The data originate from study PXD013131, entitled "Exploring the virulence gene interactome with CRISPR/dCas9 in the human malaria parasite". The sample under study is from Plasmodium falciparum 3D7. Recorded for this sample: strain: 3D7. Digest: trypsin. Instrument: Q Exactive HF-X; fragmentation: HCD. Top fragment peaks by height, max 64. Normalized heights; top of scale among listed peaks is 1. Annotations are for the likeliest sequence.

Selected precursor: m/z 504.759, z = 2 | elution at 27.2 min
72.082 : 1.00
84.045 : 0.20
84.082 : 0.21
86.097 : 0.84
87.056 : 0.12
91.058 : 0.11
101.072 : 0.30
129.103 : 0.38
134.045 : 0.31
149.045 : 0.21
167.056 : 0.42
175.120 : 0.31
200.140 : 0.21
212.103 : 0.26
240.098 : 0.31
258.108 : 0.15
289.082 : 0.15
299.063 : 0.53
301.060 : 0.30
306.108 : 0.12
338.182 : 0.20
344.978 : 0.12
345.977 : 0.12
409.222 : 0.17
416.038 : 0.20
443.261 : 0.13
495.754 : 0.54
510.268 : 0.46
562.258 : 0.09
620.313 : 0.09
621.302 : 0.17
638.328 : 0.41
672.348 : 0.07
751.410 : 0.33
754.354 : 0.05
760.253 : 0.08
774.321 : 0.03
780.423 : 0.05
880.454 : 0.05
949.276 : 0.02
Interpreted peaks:
m/z 86.097: L/I immonium
m/z 495.754: p-H2O 2+
m/z 510.268: y4
m/z 638.328: y5
m/z 751.410: y6
m/z 240.098: b2-H2O
m/z 175.120: y1
m/z 101.072: a1
m/z 84.045: E-H2O immonium
m/z 338.182: y2
m/z 621.302: y5-NH3
m/z 409.222: y3
m/z 258.108: b2
m/z 620.313: y5-H2O
m/z 880.454: y7
Candidate sequences:
#1 QEIQTAYR: 99%
Mods: none
Formula: C43H69N13O15
Theoretical neutral mass: 1007.5036 Da
Share of listed intensity explained: 46%
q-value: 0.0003
Protein match: DnaJ protein, putative (PF3D7_0919100, Q8I2W2)
Position in protein: 67-74
Species: Plasmodium falciparum
Neutral mass: 1007.503 Da
Residues the ladder does not order: none